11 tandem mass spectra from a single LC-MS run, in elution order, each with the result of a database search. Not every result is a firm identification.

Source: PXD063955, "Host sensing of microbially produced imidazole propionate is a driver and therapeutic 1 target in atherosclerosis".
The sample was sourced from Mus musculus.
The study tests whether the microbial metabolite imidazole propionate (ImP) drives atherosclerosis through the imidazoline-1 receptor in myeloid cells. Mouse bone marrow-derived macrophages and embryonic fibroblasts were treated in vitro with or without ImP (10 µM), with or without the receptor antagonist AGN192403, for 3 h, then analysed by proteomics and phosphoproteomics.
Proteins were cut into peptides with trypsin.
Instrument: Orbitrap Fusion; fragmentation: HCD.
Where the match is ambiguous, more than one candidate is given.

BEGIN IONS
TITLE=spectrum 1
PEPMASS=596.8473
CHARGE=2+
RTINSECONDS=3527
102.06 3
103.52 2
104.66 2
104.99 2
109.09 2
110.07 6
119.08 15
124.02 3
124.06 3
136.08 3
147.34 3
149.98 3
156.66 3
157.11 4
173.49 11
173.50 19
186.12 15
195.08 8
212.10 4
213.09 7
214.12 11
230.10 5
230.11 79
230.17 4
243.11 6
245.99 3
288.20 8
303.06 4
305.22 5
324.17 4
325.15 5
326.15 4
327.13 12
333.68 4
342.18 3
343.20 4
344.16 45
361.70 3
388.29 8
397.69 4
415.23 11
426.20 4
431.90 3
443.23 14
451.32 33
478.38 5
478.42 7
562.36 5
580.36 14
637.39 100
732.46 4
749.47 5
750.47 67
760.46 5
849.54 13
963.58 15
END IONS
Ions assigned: y1 (451.32), y2 (580.36), y3 (637.39), y4 (750.47), y5 (849.54), y6 (963.58), b2 (230.11), b3 (344.16), b4 (443.23), y2-H2O (562.36), y4-H2O (732.46), b2-H2O (212.10), b2-NH3 (213.09), b3-H2O (326.15), b3-NH3 (327.13), b4-NH3 (426.20), a4 (415.23), internal NV-CO (186.12), internal NV (214.12), internal QN (243.11), internal QNV (342.18), immonium E (102.06), tag ion (305.22)
Peptide candidates:
  TQNVLGEK[TMTpro] [99%]
Molecular formula: C45[13C]7H90N12[15N]2O17 | Calculated monoisotopic mass: 1191.6784 Da | Error: +1.4 ppm | Bonds covered: 6 of 7 | Protein: Small ribosomal subunit protein uS3 (Rps3, P62908) | Species: Mus musculus

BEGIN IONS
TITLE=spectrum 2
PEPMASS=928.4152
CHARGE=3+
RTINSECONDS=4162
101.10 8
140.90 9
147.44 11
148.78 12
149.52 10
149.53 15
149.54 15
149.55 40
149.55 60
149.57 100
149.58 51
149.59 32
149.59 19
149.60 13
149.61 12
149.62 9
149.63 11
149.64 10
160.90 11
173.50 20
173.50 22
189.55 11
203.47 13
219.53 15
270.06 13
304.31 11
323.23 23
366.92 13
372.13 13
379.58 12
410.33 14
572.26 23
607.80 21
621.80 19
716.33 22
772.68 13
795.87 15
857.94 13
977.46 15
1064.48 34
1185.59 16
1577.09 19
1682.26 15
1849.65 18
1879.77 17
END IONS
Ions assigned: y7 (716.33), y10 (977.46), y11 (1064.48), b8 2+ (572.26), b9 2+ (621.80), b12 2+ (795.87)
Peptide candidates:
  [TMTpro]-Q[Ammonia-loss]DHPSSM[Oxidation]GVYGQESGGFSGPGENR [35%]

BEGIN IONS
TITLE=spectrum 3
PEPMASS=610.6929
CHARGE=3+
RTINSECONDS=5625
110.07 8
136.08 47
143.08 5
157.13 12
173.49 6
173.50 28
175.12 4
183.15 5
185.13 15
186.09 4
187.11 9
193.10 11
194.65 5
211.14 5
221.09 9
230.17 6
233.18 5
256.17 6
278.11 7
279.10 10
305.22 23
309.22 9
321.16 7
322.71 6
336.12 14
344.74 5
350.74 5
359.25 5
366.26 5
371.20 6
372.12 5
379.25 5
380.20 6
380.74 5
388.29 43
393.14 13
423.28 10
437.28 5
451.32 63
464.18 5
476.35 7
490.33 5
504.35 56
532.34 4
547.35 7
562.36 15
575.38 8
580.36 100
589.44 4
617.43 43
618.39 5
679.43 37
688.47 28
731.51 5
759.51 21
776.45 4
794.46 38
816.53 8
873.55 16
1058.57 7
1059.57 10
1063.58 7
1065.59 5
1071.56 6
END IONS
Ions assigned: y1 (451.32), y2 (580.36), y3 (679.43), y4 (794.46), b2 (504.35), b3 (617.43), b3 2+ (309.22), b4 (688.47), b4 2+ (344.74), b5 (759.51), b6 (816.53), b7 (873.55), b7 2+ (437.28), y2-H2O (562.36), y4-H2O (776.45), a2 (476.35), a3 (589.44), a5 (731.51), internal AA (143.08), internal AL-CO (157.13), internal AL (185.13), internal AGG (186.09), internal GY-CO (193.10), internal GY (221.09), internal ALA (256.17), internal GGY (278.11), internal YD (279.10), internal GYD (336.12), internal GGYD (393.14), immonium Y (136.08), tag ion (305.22)
Peptide candidates:
  K[TMTpro]ALAAGGYDVEK[TMTpro] [98%]
Molecular formula: C70[13C]14H138N16[15N]4O24 | Calculated monoisotopic mass: 1829.0544 Da | Error: +1.4 ppm | Bonds covered: 10 of 11

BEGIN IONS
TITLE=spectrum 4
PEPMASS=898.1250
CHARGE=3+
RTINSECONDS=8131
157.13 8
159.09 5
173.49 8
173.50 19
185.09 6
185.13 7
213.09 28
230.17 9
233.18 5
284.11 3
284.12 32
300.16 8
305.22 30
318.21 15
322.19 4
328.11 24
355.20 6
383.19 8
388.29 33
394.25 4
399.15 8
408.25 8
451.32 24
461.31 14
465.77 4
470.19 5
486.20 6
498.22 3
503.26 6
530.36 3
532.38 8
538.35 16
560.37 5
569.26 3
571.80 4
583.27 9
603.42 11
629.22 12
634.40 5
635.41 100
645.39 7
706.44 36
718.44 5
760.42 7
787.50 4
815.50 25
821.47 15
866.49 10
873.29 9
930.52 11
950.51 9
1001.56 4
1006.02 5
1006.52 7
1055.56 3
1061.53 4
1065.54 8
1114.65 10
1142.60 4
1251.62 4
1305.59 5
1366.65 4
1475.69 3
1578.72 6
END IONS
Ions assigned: y1 (451.32), y2 (538.35), y3 (635.41), y3 2+ (318.21), y4 (706.44), y5 (821.47), y6 (950.51), y7 (1065.54), y8 (1251.62), y9 (1366.65), y11 (1578.72), y12 2+ (1006.02), y13 2+ (1055.56), b2 (185.13), b3 (300.16), b6 (583.27), b8 (1114.65), a2 (157.13), internal PS (185.09), internal DP (213.09), internal ADP (284.12), internal DPD (328.11), internal PDAV (383.19), internal ADPD (399.15), internal K[TMTpro]P (530.36), internal VK[TMTpro] (532.38), internal AVK[TMTpro] (603.42), internal PDDWD (629.22), internal K[TMTpro]PD (645.39), internal DAVK[TMTpro] (718.44), internal K[TMTpro]PDD (760.42), internal PDAVK[TMTpro] (815.50), immonium W (159.09), tag ion (305.22), y12 2+ 13C (1006.52)
Peptide candidates:
  IADPDAVK[TMTpro]PDDWDEDAPSK[TMTpro] [99%]
Molecular formula: C106[13C]14H184N24[15N]4O41 | Calculated monoisotopic mass: 2691.3525 Da | Error: +0.3 ppm | Bonds covered: 14 of 18 | Protein: Calnexin (Canx, P35564) | Species: Mus musculus

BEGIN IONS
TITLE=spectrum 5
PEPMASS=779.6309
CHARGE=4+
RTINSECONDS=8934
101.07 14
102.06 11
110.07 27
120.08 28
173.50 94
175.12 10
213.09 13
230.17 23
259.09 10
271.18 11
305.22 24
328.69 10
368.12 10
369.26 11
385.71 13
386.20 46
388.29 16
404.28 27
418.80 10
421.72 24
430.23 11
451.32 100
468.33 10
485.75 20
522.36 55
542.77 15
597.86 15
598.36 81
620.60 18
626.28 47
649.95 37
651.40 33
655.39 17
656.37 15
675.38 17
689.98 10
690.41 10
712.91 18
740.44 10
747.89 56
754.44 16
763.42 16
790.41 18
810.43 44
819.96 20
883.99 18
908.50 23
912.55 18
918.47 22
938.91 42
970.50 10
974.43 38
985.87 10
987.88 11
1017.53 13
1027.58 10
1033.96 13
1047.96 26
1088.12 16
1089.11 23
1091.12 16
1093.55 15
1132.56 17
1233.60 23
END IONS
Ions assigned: y1 (451.32), y2 (522.36), y3 (651.40), y6 (908.50), b1 (404.28), b2 2+ (271.18), b3 (656.37), b3 2+ (328.69), b4 2+ (386.20), b5 2+ (421.72), b6 (970.50), b6 2+ (485.75), b7 2+ (542.77), b13 2+ (938.91), b13 3+ (626.28), b14 2+ (974.43), b14 3+ (649.95), b15 2+ (1047.96), y4-NH3 (763.42), internal EE (259.09), internal HN[Deamidated]D (368.12), immonium Q (101.07), immonium E (102.06), immonium H (110.07), immonium F (120.08), tag ion (305.22)
Peptide candidates:
  [TMTpro]-VHN[Deamidated]DAQNFDYDHDAFLGAEEAK[TMTpro] [98%]
Molecular formula: C125[13C]14H201N31[15N]4O46 | Calculated monoisotopic mass: 3114.4816 Da | Error: +4.1 ppm | Bonds covered: 14 of 21 | Protein: Calumenin (Calu, O35887) | Species: Mus musculus

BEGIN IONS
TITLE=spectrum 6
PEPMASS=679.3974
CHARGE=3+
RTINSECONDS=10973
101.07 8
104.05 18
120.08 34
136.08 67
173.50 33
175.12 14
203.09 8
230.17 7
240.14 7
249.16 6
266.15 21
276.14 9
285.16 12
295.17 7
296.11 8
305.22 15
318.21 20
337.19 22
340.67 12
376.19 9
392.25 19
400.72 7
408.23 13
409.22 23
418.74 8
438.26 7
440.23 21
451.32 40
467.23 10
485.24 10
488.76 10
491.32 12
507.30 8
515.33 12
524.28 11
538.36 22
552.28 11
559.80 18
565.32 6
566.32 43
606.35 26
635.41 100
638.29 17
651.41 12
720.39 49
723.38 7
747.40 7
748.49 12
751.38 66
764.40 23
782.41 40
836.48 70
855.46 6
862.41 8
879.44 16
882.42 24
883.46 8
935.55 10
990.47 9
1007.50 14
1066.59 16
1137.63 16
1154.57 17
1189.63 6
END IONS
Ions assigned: y1 (451.32), y2 (538.36), y3 (635.41), y3 2+ (318.21), y4 (748.49), b6 (485.24), b9 (782.41), b14 (1189.63), b6-H2O (467.23), b9-H2O (764.40), internal PAA (240.14), internal PPA (266.15), internal PPAA (337.19), internal PPAAA (408.23), internal PPAAAV (507.30), tag ion (305.22)
Peptide candidates:
  SPAASAPSLPPAAAVLPSK[TMTpro] [90%]
Molecular formula: C86[13C]7H155N21[15N]2O27 | Calculated monoisotopic mass: 2035.1638 Da | Error: +3.2 ppm | Bonds covered: 7 of 18 | Protein: Reticulon-4 (Rtn4, Q99P72) | Species: Mus musculus

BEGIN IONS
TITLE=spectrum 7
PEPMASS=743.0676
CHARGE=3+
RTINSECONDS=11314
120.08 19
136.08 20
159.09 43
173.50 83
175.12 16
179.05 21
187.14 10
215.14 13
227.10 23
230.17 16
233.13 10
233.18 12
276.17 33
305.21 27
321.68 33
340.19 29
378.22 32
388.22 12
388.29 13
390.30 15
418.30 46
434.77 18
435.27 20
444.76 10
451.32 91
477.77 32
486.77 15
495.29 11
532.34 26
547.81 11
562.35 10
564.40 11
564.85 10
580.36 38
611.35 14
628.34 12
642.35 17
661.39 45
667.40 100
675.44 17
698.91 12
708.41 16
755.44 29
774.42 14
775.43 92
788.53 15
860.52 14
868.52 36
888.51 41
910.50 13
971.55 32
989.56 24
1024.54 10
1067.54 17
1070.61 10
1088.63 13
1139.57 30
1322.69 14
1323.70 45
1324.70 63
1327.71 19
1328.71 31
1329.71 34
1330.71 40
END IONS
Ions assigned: y1 (451.32), y2 (580.36), y3 (667.40), y5 (910.50), y7 (1024.54), y8 (1139.57), b1 (418.30), b2 (532.34), b3 (661.39), b4 (775.43), b5 (888.51), b6 (989.56), b7 (1088.63), y2-H2O (562.35), b6-H2O (971.55), b7-H2O (1070.61), a1 (390.30), a5 (860.52), internal LT-CO (187.14), internal LT (215.14), immonium W (159.09), tag ion (305.21)
Peptide candidates:
  [TMTpro]-LNENLTVN[Deamidated]GGGWSEK[TMTpro] [90%]
Molecular formula: C85[13C]14H157N21[15N]4O32 | Calculated monoisotopic mass: 2226.1778 Da | Error: +1.4 ppm | Bonds covered: 12 of 14 | Protein: Protein LYRIC (Mtdh, Q80WJ7) | Species: Mus musculus

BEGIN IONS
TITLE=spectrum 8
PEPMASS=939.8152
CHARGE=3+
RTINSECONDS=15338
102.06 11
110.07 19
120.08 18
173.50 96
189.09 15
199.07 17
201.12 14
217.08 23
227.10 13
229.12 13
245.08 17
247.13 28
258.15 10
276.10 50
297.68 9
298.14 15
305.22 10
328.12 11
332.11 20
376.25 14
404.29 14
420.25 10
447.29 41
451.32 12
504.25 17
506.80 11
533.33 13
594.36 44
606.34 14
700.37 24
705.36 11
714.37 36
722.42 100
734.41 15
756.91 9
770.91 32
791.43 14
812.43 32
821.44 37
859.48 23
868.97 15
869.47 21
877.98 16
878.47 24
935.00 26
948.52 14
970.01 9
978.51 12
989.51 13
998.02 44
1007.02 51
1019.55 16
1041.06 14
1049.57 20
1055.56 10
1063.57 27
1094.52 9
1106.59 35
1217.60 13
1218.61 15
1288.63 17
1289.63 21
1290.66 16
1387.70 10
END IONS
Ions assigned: y2 (247.13), b1 (376.25), b2 (447.29), b3 (594.36), b4 (722.42), b6 (948.52), b7 (1019.55), b8 (1106.59), b10 (1290.66), b11 2+ (714.37), b12 2+ (770.91), b13 2+ (821.44), b14 2+ (877.98), b15 2+ (935.00), b16 2+ (978.51), b17 2+ (1007.02), b18 2+ (1063.57), y2-H2O (229.12), b11-H2O 2+ (705.36), b13-H2O 2+ (812.43), b14-H2O 2+ (868.97), b14-NH3 2+ (869.47), b16-NH3 2+ (970.01), b17-H2O 2+ (998.02), internal ES-CO (189.09), internal ES-H2O (199.07), internal ES (217.08), internal PE (227.10), internal ED (245.08), internal SGL (258.15), internal PEA (298.14), internal SED (332.11), immonium E (102.06), immonium H (110.07), immonium F (120.08), tag ion (305.22)
Peptide candidates:
  [TMTpro]-AAFQPEASPSHLTLNSGLVESEDL with an M+1 precursor [99%]
Molecular formula: C117[13C]7H195N29[15N]2O43 | Calculated monoisotopic mass: 2815.4201 Da | Bonds covered: 17 of 23 | Protein: Palladin (Palld, Q9ET54) | Species: Mus musculus

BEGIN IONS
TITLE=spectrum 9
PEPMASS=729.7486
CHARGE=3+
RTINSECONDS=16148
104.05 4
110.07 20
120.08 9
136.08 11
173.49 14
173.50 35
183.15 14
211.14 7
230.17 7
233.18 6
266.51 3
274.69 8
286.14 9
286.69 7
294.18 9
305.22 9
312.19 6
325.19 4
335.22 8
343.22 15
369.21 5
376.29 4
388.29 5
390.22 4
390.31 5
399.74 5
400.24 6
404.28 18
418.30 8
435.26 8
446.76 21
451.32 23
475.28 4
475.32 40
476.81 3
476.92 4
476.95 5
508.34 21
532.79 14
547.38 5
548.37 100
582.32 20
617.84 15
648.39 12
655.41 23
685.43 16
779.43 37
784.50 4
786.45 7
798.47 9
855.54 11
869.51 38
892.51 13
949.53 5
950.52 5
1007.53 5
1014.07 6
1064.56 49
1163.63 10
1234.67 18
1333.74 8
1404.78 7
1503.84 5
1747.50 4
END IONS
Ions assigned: y1 (451.32), y2 (508.34), y3 (655.41), y4 (786.45), b1 (404.28), b2 (475.32), b5 (798.47), b6 (869.51), a1 (376.29), internal PIT-H2O (294.18), internal PIT (312.19), internal PITG (369.21), immonium M (104.05), immonium F (120.08), immonium Y (136.08), tag ion (305.22)
Peptide candidates:
  [TMTpro]-VAPPEAPITGYMFGK[TMTpro] with an M+1 precursor [99%]
Molecular formula: C90[13C]14H162N18[15N]4O26S | Calculated monoisotopic mass: 2185.2102 Da | Bonds covered: 8 of 14 | Protein: Poly [ADP-ribose] polymerase 2 (Parp2, O88554) | Species: Mus musculus

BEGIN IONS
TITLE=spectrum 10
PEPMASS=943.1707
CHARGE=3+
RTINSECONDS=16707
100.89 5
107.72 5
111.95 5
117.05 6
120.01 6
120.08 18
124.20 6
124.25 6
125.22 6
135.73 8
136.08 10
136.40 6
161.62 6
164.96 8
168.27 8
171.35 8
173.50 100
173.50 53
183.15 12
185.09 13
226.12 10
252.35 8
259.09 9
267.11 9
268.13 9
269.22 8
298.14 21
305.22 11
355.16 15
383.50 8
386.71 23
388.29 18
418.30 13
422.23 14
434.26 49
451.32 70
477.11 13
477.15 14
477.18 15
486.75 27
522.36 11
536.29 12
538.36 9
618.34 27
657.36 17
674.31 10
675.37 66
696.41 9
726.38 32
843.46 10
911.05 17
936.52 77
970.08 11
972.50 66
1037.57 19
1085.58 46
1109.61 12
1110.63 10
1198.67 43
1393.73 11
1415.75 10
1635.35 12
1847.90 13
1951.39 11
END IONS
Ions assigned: y1 (451.32), y3 (726.38), y5 (936.52), y6 (1037.57), b1 (434.26), b3 (618.34), b4 (675.37), b6 (843.46), b7 (972.50), b8 (1085.58), b9 (1198.67), b4-H2O (657.36), internal PS (185.09), internal GPA (226.12), internal PAE (298.14), internal GPAE (355.16), immonium F (120.08), tag ion (305.22)
Peptide candidates:
  [TMTpro]-EPSGPAELIPSTSFATPLC[Carbamidomethyl]DK[TMTpro] with an M+2 precursor [99%]
Molecular formula: C113[13C]14H203N25[15N]4O40S | Calculated monoisotopic mass: 2824.4814 Da | Bonds covered: 11 of 20 | Protein: Protein LTV1 homolog (Ltv1, Q6NSQ7) | Species: Mus musculus

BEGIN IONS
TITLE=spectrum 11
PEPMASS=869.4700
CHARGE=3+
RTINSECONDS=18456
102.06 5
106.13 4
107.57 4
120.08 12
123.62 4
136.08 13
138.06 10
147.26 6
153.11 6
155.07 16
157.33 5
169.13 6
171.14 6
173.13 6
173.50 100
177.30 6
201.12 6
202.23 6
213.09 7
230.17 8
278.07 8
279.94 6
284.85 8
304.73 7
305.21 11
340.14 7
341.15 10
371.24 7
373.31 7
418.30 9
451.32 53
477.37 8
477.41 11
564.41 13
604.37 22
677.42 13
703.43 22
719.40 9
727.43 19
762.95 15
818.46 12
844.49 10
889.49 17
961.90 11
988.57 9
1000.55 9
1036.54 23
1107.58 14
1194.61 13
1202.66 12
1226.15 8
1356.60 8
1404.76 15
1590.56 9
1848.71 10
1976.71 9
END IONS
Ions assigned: y3 (371.24), y10 (1036.54), y11 (1107.58), y12 (1194.61), y14 (1404.76), b3 (604.37), b4 (703.43), b5 (818.46), b6 (889.49), b7 (988.57), b9 (1202.66), immonium Y (136.08), tag ion (305.21)
Peptide candidates:
  [TMTpro]-DALVN[Deamidated]AVVDPLSAYSSAVASVPR [90%]
Molecular formula: C109[13C]7H189N27[15N]2O38 | Calculated monoisotopic mass: 2605.3924 Da | Error: -1.6 ppm | Bonds covered: 10 of 22 | Protein: SEC24 homolog B, COPII coat complex component (Sec24b, Q80ZX0) | Species: Mus musculus